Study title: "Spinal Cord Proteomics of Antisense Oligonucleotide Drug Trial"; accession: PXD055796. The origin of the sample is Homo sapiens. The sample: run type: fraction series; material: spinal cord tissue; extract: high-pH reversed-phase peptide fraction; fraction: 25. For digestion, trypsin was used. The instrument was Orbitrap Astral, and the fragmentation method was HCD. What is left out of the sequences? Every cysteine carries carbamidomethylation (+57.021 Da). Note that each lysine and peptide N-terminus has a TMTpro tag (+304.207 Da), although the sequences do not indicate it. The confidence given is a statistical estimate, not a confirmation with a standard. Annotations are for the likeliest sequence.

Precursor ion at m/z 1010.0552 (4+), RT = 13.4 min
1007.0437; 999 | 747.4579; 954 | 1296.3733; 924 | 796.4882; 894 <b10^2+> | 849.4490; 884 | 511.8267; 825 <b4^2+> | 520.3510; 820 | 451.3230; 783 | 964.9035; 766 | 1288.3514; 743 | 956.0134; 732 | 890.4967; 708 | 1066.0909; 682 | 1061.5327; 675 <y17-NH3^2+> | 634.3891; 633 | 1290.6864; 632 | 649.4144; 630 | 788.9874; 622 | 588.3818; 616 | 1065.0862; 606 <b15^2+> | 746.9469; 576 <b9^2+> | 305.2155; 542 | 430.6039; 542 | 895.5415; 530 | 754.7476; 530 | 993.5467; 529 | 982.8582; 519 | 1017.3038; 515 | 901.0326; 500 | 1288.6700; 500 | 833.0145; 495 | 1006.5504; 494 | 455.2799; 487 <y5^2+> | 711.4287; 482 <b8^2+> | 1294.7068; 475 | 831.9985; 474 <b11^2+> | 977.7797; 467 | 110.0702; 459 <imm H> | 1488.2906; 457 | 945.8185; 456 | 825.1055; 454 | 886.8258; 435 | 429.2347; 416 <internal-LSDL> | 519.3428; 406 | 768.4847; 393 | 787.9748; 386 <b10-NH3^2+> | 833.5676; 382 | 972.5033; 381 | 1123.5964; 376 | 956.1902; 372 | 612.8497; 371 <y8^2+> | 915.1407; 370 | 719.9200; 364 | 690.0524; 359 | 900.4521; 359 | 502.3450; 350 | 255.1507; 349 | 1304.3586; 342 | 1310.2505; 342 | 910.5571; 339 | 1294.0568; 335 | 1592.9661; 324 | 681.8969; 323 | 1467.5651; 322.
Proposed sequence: KVADALTNAVAHVDDMPNALSALSDLHAHK
Confidence: good, 90%
Modifications: only the fixed ones | Chemical formula: C158[13C]21H293N43[15N]6O53S | Precursor mass error: -1.7 ppm | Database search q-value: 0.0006 | Observed mass: 4036.192 Da